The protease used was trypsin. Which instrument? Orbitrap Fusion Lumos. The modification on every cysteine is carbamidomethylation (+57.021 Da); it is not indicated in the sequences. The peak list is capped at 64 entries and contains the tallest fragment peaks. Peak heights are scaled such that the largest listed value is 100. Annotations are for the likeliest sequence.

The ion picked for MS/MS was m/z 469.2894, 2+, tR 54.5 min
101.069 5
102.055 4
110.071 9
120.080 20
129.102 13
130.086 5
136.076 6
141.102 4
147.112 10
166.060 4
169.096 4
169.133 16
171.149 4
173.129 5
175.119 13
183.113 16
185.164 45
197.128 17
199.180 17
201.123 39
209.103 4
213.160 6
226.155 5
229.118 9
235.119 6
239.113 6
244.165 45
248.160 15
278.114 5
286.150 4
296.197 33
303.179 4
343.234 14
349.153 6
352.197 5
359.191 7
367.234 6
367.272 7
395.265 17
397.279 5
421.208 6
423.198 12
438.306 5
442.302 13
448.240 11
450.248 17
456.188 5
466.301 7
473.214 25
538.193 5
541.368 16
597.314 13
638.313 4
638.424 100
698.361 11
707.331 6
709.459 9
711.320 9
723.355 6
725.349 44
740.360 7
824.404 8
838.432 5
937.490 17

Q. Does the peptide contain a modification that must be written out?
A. No modifications to list.

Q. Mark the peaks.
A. 102.06 -> a1, 129.10 -> y1-H2O, 130.09 -> y1-NH3, 147.11 -> y1, 201.12 -> a2, 226.16 -> y2-H2O, 229.12 -> b2, 244.17 -> y2, 296.20 -> int PVV, 343.23 -> y3, 367.23 -> int VAPV, 395.27 -> int PVVV, 442.30 -> y4, 541.37 -> y5, 638.42 -> y6, 709.46 -> y7

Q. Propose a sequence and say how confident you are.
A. EVAPVVVPK (high)

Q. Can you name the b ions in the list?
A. b2.

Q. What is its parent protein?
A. 40S ribosomal protein SA (g.11795, A0A1B6FQK7, Cuerna arida), residues 196 to 204.